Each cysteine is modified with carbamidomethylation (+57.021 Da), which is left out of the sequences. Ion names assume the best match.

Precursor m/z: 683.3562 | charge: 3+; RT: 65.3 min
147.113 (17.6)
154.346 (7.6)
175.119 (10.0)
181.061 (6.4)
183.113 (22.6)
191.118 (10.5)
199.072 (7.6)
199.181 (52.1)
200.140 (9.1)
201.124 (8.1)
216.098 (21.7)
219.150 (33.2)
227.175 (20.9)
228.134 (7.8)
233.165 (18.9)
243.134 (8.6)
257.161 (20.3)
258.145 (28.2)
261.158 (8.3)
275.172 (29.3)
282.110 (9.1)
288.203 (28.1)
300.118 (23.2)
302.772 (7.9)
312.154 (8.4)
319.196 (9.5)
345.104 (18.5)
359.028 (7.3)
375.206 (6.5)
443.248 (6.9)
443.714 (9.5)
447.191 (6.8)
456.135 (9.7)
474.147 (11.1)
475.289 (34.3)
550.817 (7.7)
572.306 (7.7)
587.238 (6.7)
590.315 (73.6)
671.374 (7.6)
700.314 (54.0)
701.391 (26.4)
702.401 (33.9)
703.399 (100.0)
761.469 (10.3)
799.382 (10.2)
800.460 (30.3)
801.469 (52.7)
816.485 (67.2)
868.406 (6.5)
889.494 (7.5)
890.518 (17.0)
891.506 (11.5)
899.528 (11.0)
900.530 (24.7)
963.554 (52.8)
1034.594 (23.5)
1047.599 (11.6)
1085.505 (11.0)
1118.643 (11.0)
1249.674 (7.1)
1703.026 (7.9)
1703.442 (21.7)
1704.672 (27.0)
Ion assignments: y1 (147.113); int TV-H2O (183.113); a2 (199.181); int VQ-CO (200.140); int TV (201.124); int SQ (216.098); b2 (227.175); int VQ (228.134); int FL-CO (233.165); int LE (243.134); y2-H2O (257.161); y2-NH3 (258.145); int FL (261.158); y2 (275.172); int DND (345.104); int LIDT (443.248); int EDND (474.147); y4 (475.289); y5-H2O (572.306); y5 (590.315); b6 (700.314); y6 (703.399); b7 (799.382); y7 (816.485); b8-H2O (868.406); y8 (963.554); y9 (1034.594); b10 (1085.505); y11 (1249.674)
What it could be:
* ILEDNDVSQAFLIDTVQK, probability 0.99
Mods: none; Monoisotopic mass: 2047.0474 Da; Source protein: Apolipoprotein D (NLaz, M9PBN2); Protein positions: 172-189; Organism: Drosophila melanogaster; Neutral mass: 2047.047 Da; Order not fixed by the main ion series: E3-D6, S8-Q9, T15-V16

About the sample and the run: The sample derives from Drosophila melanogaster. The sample: material: flight muscle. The sample was digested using trypsin. The measurements used Q Exactive HF as the mass spectrometer and HCD for fragmentation.